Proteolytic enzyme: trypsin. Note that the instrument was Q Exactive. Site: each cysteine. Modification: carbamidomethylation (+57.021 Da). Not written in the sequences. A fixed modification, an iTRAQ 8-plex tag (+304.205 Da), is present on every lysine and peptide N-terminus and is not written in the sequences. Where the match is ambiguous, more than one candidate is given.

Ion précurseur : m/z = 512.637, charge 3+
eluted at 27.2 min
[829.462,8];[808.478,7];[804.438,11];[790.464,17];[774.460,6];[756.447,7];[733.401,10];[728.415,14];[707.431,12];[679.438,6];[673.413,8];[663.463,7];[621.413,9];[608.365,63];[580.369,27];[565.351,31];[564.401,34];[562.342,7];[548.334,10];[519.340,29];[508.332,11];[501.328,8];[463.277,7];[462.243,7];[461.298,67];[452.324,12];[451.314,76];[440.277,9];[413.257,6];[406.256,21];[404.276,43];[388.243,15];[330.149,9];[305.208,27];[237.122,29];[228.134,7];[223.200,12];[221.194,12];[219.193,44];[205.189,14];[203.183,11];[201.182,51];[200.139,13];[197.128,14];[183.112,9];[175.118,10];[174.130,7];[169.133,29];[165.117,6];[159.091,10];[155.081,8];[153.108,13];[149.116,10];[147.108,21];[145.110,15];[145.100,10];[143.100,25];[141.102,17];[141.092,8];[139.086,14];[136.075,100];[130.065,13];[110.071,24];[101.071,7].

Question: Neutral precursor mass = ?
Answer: M = (m/z − 1.00728) × 3 = 1534.889 Da.

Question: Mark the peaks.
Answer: y1+ at 451.314; y2+ at 565.351; y3+ at 728.415; y4+ at 829.462; b1+ at 404.276; b2+ at 461.298; b3+ at 608.365; b4+ at 707.431; b5+ at 808.478; y2-NH3+ at 548.334; b5-H2O+ at 790.464; a3+ at 580.369; a4+ at 679.438; imm(Y) at 136.075; intact tag at 305.208

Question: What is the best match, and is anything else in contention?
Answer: VGFVTYNK (confidence 99%)

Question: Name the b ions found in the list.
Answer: b1, b2, b3, b4 and b5.

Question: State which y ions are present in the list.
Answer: y1, y2, y3 and y4.